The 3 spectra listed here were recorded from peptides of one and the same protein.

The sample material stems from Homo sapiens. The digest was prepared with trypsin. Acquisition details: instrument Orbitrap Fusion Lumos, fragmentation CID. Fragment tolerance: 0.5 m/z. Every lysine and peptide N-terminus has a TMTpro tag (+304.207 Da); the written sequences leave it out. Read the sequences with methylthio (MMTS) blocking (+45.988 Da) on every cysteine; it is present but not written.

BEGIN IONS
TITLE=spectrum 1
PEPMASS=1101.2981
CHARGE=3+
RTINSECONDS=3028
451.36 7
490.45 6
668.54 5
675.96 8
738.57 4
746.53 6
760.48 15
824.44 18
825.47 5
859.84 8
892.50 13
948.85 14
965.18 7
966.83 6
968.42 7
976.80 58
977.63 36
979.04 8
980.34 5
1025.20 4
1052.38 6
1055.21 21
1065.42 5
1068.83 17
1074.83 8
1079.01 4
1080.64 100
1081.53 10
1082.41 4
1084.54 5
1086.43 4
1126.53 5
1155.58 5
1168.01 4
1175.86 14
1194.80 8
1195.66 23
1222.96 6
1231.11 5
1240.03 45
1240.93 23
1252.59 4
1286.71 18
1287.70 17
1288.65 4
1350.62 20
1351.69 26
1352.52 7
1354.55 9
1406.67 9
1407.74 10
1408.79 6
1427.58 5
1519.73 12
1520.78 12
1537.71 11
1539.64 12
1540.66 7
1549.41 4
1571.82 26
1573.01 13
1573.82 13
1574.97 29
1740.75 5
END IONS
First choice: KLETNPDIKPSNVEPM(ox)EK
Reliability: very strong
Competing matches: -
Ion assignments:
b4 1080.64
b9++ 976.80
b14++ 1240.03
y9 1350.62
y4 824.44
b11++ 1068.83
b8++ 760.48
y11++ 948.85
b8 isotope 1520.78
b8 1519.73
b4 isotope 1081.53
b7 1406.67
b5 1194.80
y9++ 675.96
y1 451.36
y6 1052.38
b3++ 490.45
y4 isotope 825.47
b10++ 1025.20

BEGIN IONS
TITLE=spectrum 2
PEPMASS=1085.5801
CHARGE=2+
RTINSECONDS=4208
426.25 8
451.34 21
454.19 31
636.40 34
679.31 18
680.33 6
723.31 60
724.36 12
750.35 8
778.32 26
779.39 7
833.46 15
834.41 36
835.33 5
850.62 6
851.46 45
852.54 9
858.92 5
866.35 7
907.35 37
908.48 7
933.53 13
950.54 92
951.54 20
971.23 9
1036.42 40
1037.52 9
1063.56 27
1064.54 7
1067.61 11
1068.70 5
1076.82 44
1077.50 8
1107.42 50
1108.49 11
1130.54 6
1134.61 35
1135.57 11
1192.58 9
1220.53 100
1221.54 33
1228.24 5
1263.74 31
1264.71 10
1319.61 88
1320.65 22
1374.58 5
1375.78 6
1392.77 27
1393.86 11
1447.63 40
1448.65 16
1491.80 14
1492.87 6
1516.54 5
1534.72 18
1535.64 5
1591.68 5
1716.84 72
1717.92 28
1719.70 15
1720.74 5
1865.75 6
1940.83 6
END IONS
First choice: CPQVEEAIVQSGQK
Reliability: very strong
Competing matches: -
Ion assignments:
b8 1220.53
y6 950.54
b9 1319.61
y13 1716.84
y4 723.31
b7 1107.42
y5 851.46
precursor-H2O++ 1076.82
b10 1447.63
b6 1036.42
b5 907.35
y5-NH3 834.41
y8 1134.61
y3 636.40
b8 isotope 1221.54
y9 1263.74
b1 454.19
y13 isotope 1717.92
y7 1063.56
y10 1392.77
b4 778.32
b9 isotope 1320.65
y1 451.34
y6 isotope 951.54
b3 679.31
b11 1534.72
b10 isotope 1448.65
b13 1719.70
y5-H2O 833.46
y11 1491.80
y6-NH3 933.53
y4 isotope 724.36
y10 isotope 1393.86
b7 isotope 1108.49
y8 isotope 1135.57
y9 isotope 1264.71
a8 1192.58
b6 isotope 1037.52
y5 isotope 852.54
a4 750.35
a1 426.25
b4 isotope 779.39
b5 isotope 908.48
y7 isotope 1064.54
y11 isotope 1492.87
b3 isotope 680.33
y10-NH3 1375.78
b12 1591.68
b13 isotope 1720.74
b11 isotope 1535.64
y13++ 858.92
y10-H2O 1374.58
y5-NH3 isotope 835.33

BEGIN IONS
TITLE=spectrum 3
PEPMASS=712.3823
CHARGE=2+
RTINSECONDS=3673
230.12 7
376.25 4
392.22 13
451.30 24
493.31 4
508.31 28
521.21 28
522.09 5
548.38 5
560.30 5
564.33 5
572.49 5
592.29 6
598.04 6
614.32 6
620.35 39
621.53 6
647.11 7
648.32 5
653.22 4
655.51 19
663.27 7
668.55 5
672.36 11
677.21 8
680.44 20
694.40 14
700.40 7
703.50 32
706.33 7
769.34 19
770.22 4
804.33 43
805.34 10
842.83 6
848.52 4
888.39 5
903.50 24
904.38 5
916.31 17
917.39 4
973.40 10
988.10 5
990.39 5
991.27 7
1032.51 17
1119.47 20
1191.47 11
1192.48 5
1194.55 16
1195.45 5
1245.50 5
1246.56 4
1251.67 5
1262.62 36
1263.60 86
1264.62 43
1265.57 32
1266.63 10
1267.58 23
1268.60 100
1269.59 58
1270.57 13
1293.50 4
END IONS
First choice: SEVCFGK
Reliability: very strong
Competing matches: -
Ion assignments:
y4 804.33
b3 620.35
precursor-H2O++ 703.50
y2 508.31
b2 521.21
y1 451.30
y5 903.50
y3 655.51
b4 769.34
y6 1032.51
b5 916.31
b1 392.22
b6 973.40
y4 isotope 805.34
b3 isotope 621.53
a3 592.29
b2 isotope 522.09
y5 isotope 904.38
a5 888.39
b4 isotope 770.22
a2 493.31
b5 isotope 917.39

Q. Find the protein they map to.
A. Guanine nucleotide-binding protein-like 3 (GNL3, Q9BVP2).

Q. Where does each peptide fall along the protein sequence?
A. KLETNPDIKPSNVEPMEK (91-108), CPQVEEAIVQSGQK (158-171), SEVCFGK (231-237).

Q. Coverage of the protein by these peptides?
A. Sequence coverage: 39/549 residues, 7%.